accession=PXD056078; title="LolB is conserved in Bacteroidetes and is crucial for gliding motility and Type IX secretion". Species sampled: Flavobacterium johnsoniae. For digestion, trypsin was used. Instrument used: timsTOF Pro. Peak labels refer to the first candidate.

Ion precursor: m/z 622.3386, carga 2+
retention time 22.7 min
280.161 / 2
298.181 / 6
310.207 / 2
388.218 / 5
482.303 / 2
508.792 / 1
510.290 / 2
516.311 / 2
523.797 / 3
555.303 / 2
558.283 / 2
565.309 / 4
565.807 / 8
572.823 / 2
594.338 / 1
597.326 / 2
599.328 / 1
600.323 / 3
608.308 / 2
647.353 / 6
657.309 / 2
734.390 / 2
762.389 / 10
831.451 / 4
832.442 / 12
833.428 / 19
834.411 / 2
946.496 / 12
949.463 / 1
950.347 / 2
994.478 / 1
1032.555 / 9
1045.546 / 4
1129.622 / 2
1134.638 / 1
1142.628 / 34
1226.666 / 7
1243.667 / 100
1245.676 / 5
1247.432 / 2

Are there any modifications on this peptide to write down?
No, nothing to report.

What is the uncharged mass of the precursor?
1242.663 Da, found by subtracting 1.00728 from the m/z and multiplying the difference by 2.

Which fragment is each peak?
388.218 -> y4; 516.311 -> y5 +K; 647.353 -> y6 +M; 762.389 -> y7 +D; 833.428 -> y8 +A; 946.496 -> y9 +L; 1142.628 -> y11 +PV; 298.181 -> b3 +TPV; 482.303 -> b5 +LA; 597.326 -> b6 +D; 280.161 -> b3-H2O

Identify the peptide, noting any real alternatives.
TPVLADMKPSGK [99%]

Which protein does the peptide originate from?
Dihydroxy-acid dehydratase (ilvD, A0A1M6TPX7), residues 301 to 312.